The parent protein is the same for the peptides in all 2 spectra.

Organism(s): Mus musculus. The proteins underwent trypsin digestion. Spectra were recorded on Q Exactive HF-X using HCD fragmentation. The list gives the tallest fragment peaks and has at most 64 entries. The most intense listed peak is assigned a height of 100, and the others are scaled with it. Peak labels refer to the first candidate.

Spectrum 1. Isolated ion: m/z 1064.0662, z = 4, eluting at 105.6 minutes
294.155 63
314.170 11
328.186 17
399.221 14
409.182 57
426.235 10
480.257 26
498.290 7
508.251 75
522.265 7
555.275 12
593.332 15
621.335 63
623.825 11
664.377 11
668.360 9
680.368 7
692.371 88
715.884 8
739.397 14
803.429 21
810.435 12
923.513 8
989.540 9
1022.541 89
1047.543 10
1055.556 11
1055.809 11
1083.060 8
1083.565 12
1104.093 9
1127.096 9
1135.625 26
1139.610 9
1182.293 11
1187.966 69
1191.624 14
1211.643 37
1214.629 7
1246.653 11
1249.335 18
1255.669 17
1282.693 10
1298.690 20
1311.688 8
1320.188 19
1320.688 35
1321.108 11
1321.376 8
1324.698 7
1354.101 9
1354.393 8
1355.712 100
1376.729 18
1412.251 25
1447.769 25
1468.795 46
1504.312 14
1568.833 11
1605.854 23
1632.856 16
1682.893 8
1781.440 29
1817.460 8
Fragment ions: y8 = 1022.54 | y9 = 1135.63 | y10 = 1298.69 | y11 = 1355.71 | y12 = 1468.80 | y13 = 1605.85 | y13++ = 803.43 | y19++ = 1127.10 | y20++ = 1191.62 | y21++ = 1255.67 | y22++ = 1320.19 | y23++ = 1376.73 | y24++ = 1412.25 | y25++ = 1447.77 | y26++ = 1504.31 | y27++ = 1568.83 | y28++ = 1632.86 | y31++ = 1781.44 | y31+++ = 1187.97 | y32+++ = 1211.64 | y33+++ = 1249.34 | y35+++ = 1320.69 | b3 = 294.16 | b4 = 409.18 | b5 = 508.25 | b6 = 621.34 | b7 = 692.37 | b10 = 989.54 | b12 = 1246.65 | b12++ = 623.83 | b13++ = 680.37 | b14++ = 715.88 | b25++ = 1324.70 | y18-NH3++ = 1083.06 | a5 = 480.26 | a7 = 664.38 | int(VDV) = 314.17 | int(DVL) = 328.19 | int(DVLA) = 399.22 | int(PTVQ) = 426.24 | int(PTVQE) = 555.28 | int(PTVQEL) = 668.36 | y18-NH3++ isotope = 1083.57
Candidate sequences:
1. GHVDVLAPTVQELAALEKEAQTSFLHLGYLPNQLFRTF (99%)

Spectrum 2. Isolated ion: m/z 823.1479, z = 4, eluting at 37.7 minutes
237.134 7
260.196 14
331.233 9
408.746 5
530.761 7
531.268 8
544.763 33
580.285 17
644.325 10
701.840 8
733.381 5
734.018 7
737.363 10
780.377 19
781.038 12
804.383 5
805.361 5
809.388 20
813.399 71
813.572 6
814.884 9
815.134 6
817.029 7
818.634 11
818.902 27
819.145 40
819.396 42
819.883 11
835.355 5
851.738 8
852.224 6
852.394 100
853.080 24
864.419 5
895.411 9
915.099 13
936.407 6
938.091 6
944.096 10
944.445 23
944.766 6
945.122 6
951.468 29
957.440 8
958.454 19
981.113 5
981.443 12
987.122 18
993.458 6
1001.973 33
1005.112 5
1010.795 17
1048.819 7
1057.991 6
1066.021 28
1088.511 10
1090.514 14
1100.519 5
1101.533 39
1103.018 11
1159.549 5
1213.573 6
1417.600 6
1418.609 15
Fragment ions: y2 = 260.20 | y3 = 331.23 | y6 = 733.38 | y7 = 864.42 | y8 = 993.46 | y9 = 1090.51 | y17++ = 944.45 | y18++ = 1001.97 | y19++ = 1066.02 | y20++ = 1101.53 | y21+++ = 780.38 | y22+++ = 813.40 | y23+++ = 851.74 | b6 = 737.36 | b7 = 852.39 | b8 = 951.47 | b9 = 1088.51 | b9++ = 544.76 | b10 = 1159.55 | b10++ = 580.29 | b11++ = 644.33 | b12++ = 701.84 | b14++ = 809.39 | b20++ = 1100.52 | b20+++ = 734.02 | b22++ = 1213.57 | b23+++ = 853.08 | b24+++ = 915.10 | b25+++ = 944.10 | b26+++ = 987.12 | b27+++ = 1010.80 | b7-NH3 = 835.36 | precursor-H2O++++ = 818.63 | precursor-NH3++++ = 818.90 | int(VH) = 237.13
Candidate sequences:
1. NHIRTDDVHAKDNTRPGANSPEMWSEAIK (99%)

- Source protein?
  ATP-dependent RNA helicase DDX1 (Ddx1, Q91VR5).

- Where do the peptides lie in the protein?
  NHIRTDDVHAKDNTRPGANSPEMWSEAIK (462-490), GHVDVLAPTVQELAALEKEAQTSFLHLGYLPNQLFRTF (703-740).

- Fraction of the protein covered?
  The protein has 740 residues and they cover 67 of them (9%).